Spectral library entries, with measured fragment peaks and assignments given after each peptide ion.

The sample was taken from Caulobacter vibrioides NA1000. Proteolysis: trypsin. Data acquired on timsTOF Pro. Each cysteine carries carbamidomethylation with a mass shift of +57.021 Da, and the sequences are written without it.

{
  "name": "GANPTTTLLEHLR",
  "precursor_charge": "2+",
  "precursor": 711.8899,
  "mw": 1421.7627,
  "MZ": [243.108, 279.097, 288.200, 296.141, 313.152, 384.727, 401.204, 424.181, 425.260, 426.249, 460.179, 492.289, 505.762, 507.221, 526.239, 536.288, 542.258, 542.309, 542.818, 547.296, 547.312, 553.309, 553.820, 554.303, 560.326, 570.786, 582.333, 590.268, 597.331, 608.822, 630.356, 638.855, 644.840, 653.345, 654.854, 667.390, 680.858, 688.858, 694.872, 695.373, 720.318, 738.382, 780.472, 808.443, 825.456, 852.458, 863.509, 864.505, 881.525, 897.471, 905.483, 923.496, 964.564, 982.565, 1010.527, 1083.610, 1106.637, 1143.624, 1180.672, 1183.644, 1278.696, 1294.716, 1404.755, 1422.773],
  "ab": [41, 19, 19, 20, 28, 20, 39, 36, 190, 30, 19, 51, 24, 40, 20, 30, 28, 21, 26, 40, 30, 24, 40, 213, 32, 19, 28, 19, 73, 60, 28, 41, 21, 29, 22, 322, 22, 62, 24, 30, 19, 24, 191, 44, 41, 28, 20, 30, 259, 35, 22, 21, 26, 205, 22, 88, 21, 26, 1000, 20, 32, 186, 125, 389],
  "ion": ["b3", "", "y2", "", "int. NPT", "", "int. PTTT", "b5-NH3", "y3", "", "", "", "", "", "", "y4-H2O", "b6", "y9 2+", "", "", "", "", "", "y4", "", "", "y10-NH3 2+", "", "", "", "", "y11-H2O 2+", "", "", "", "y5", "", "", "", "", "", "b8-H2O", "y6", "", "", "b9-NH3", "y7-H2O", "y7-NH3", "y7", "", "", "", "y8-H2O", "y8", "", "y9", "", "", "y10", "", "", "y11", "", "p"]
}
Confidence: firm, 99%

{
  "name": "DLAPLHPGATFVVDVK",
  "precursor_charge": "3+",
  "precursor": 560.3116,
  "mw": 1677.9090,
  "MZ": [201.121, 229.115, 246.179, 251.151, 252.151, 266.184, 279.147, 309.155, 320.207, 348.204, 350.185, 350.208, 351.197, 362.209, 391.212, 391.247, 400.234, 401.218, 401.232, 406.066, 419.243, 421.245, 430.208, 447.751, 457.226, 460.277, 461.262, 484.278, 510.292, 531.204, 546.318, 564.285, 567.759, 567.797, 573.315, 577.821, 585.330, 594.310, 603.313, 610.819, 649.292, 672.375, 681.880, 706.408, 716.904, 728.343, 787.400, 821.432, 886.462, 893.469, 920.496, 925.461, 935.528, 973.502, 1023.543, 1032.575, 1134.604, 1136.599, 1151.623, 1169.629, 1205.631, 1292.701, 1379.772, 1450.805],
  "ab": [178, 68, 39, 23, 21, 27, 39, 31, 36, 193, 66, 34, 26, 21, 25, 116, 29, 22, 26, 22, 212, 27, 29, 21, 22, 201, 22, 25, 46, 21, 22, 27, 20, 83, 175, 21, 138, 21, 26, 20, 22, 50, 44, 44, 29, 23, 90, 107, 25, 53, 54, 51, 54, 51, 22, 816, 36, 31, 86, 391, 81, 107, 702, 1000],
  "ion": ["a2", "b2", "y2", "int. LH", "", "", "", "", "", "int. PLH", "", "", "", "", "", "", "", "b8 2+", "", "", "int. APLH", "", "", "", "", "y4", "", "", "b5", "", "", "", "", "", "int. PLHPGA", "", "y11 2+", "", "", "", "", "", "y13-NH3 2+", "y6", "y14-H2O 2+", "", "", "", "", "", "", "", "y9", "b10", "", "y10", "", "", "y11-H2O", "y11", "", "", "y13", "y14"]
}
Confidence: firm, 99%